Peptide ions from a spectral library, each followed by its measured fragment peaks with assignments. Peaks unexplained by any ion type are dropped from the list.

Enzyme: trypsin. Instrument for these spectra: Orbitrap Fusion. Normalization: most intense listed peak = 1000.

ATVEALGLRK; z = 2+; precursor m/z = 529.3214
129.102 : 180 <y(1)-H2O>
130.086 : 50 <y(1)-NH3>
145.097 : 194 <a(2)>
147.112 : 89 <y(1)>
155.081 : 261 <b(2)-H2O>
173.091 : 292 <b(2)>
173.128 : 74 <int TV-CO>
201.123 : 151 <int TV>
229.118 : 192 <int VE>
254.150 : 529 <b(3)-H2O>
272.162 : 44 <b(3)>
300.155 : 144 <int VEA>
303.213 : 78 <y(2)>
329.222 : 68 <y(6)++>
373.209 : 72 <a(4)>
383.192 : 99 <b(4)-H2O>
384.739 : 104 <y(7)-H2O++>
393.745 : 228 <y(7)++>
401.202 : 199 <b(4)>
416.297 : 78 <y(3)>
443.279 : 674 <y(8)++>
454.231 : 143 <b(5)-H2O>
472.241 : 85 <b(5)>
473.319 : 769 <y(4)>
493.804 : 299 <y(9)++>
520.312 : 258 <precursor-H2O++>
567.312 : 69 <b(6)-H2O>
586.403 : 609 <y(5)>
657.440 : 860 <y(6)>
786.481 : 1000 <y(7)>
911.525 : 58 <b(9)>
Conf.: very high

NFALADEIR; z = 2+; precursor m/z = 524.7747
102.055 : 41 <Imm-E>
120.080 : 431 <Imm-F>
157.133 : 54 <int AL-CO>
175.119 : 78 <y(1)>
185.129 : 44 <int AL>
234.123 : 730 <a(2)>
245.092 : 54 <b(2)-NH3>
262.118 : 401 <b(2)>
288.203 : 126 <y(2)>
316.129 : 68 <b(3)-NH3>
333.156 : 410 <b(3)>
417.245 : 114 <y(3)>
532.273 : 156 <y(4)>
603.310 : 533 <y(5)>
716.393 : 609 <y(6)>
787.431 : 1000 <y(7)>
Conf.: very high

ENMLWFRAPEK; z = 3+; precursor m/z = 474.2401
129.102 : 164 <y(1)-H2O>
130.086 : 130 <y(1)-NH3>
147.112 : 199 <y(1)>
159.091 : 158 <Imm-W>
217.135 : 148 <int ML-CO>
226.082 : 132 <b(2)-H2O>
244.092 : 52 <b(2)>
245.129 : 46 <int ML>
272.174 : 30 <int LW-CO>
300.170 : 47 <int LW>
300.676 : 46 <y(5)++>
357.122 : 194 <b(3)-H2O>
373.207 : 56 <y(3)>
374.211 : 331 <y(6)++>
444.245 : 28 <y(4)>
458.246 : 33 <y(7)-H2O++>
458.737 : 181 <y(7)-NH3++>
467.249 : 1000 <y(7)++>
490.257 : 38 <int WFR>
523.792 : 472 <y(8)++>
589.312 : 206 <y(9)++>
600.346 : 67 <y(5)>
646.335 : 46 <y(10)++>
729.402 : 33 <y(6)-H2O>
747.412 : 259 <y(6)>
933.489 : 187 <y(7)>
1046.572 : 32 <y(8)>
Conf.: very high

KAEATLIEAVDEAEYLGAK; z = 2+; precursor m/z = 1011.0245
200.139 : 90 <b(2)>
201.087 : 76 <int AE>
218.148 : 75 <y(2)>
275.171 : 387 <y(3)>
302.133 : 58 <int EAT>
311.171 : 124 <b(3)-H2O>
329.181 : 187 <b(3)>
388.255 : 155 <y(4)>
400.219 : 235 <b(4)>
415.221 : 83 <int EATL>
483.257 : 136 <b(5)-H2O>
501.268 : 273 <b(5)>
551.319 : 319 <y(5)>
586.359 : 124 <a(6)>
596.340 : 246 <b(6)-H2O>
614.351 : 605 <b(6)>
680.360 : 135 <y(6)>
699.440 : 67 <a(7)>
727.433 : 645 <b(7)>
751.398 : 154 <y(7)>
752.382 : 59 <y(14)-NH3++>
856.478 : 293 <b(8)>
880.441 : 347 <y(8)>
927.514 : 293 <b(9)>
995.469 : 470 <y(9)>
1002.018 : 332 <precursor-H2O++>
1026.579 : 306 <b(10)>
1094.537 : 488 <y(10)>
1141.613 : 194 <b(11)>
1165.573 : 547 <y(11)>
1270.650 : 110 <b(12)>
1276.609 : 143 <y(12)-H2O>
1294.614 : 1000 <y(12)>
1341.675 : 83 <b(13)>
1407.695 : 764 <y(13)>
1470.721 : 98 <b(14)>
1520.784 : 300 <y(14)>
1621.827 : 194 <y(15)>
1633.790 : 79 <b(15)>
1692.862 : 129 <y(16)>
1746.876 : 140 <b(16)>
Conf.: very high

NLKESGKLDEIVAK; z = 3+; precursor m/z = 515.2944
130.086 : 174 <y(1)-NH3>
147.112 : 291 <y(1)>
186.123 : 63 <int GK>
200.139 : 720 <a(2)>
218.150 : 285 <y(2)>
228.134 : 151 <b(2)>
317.218 : 139 <y(3)>
358.160 : 102 <int LDE>
370.208 : 130 <b(7)-H2O++>
430.302 : 76 <y(4)>
439.585 : 72 <y(12)+++>
477.278 : 101 <y(13)+++>
485.269 : 105 <b(4)>
486.783 : 64 <y(9)++>
493.267 : 97 <b(9)++>
509.619 : 489 <precursor-NH3+++>
530.299 : 292 <y(10)++>
559.344 : 185 <y(5)>
572.305 : 104 <b(5)>
585.822 : 177 <y(11)-H2O++>
594.827 : 349 <y(11)++>
614.328 : 85 <b(11)++>
649.860 : 79 <y(12)-H2O++>
650.359 : 106 <y(12)-NH3++>
656.356 : 65 <y(6)-H2O>
658.873 : 1000 <y(12)++>
663.864 : 89 <b(12)++>
674.369 : 421 <y(6)>
715.413 : 186 <y(13)++>
757.419 : 146 <b(7)>
787.453 : 380 <y(7)>
1059.598 : 74 <y(10)>
Conf.: very high

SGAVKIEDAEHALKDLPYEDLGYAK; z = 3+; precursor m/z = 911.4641
201.122 : 556 <y(2)-NH3>
216.096 : 452 <b(3)>
315.166 : 272 <b(4)>
551.324 : 303 <y(5)>
556.339 : 323 <b(6)>
569.280 : 260 <b(11)++>
604.797 : 517 <b(12)++>
661.346 : 384 <b(13)++>
782.900 : 464 <b(15)++>
783.394 : 509 <b(8)-NH3>
839.429 : 830 <b(16)++>
857.932 : 607 <y(15)-H2O++>
858.419 : 262 <y(15)-NH3++>
905.458 : 482 <precursor-H2O+++>
966.979 : 340 <y(17)++>
1038.497 : 349 <y(9)-NH3>
1055.495 : 1000 <y(9)>
1145.566 : 972 <y(20)++>
1168.572 : 470 <y(10)>
1208.599 : 553 <b(12)>
1209.603 : 950 <y(21)++>
1283.609 : 584 <y(11)>
1284.655 : 328 <b(24)-H2O++>
Conf.: very high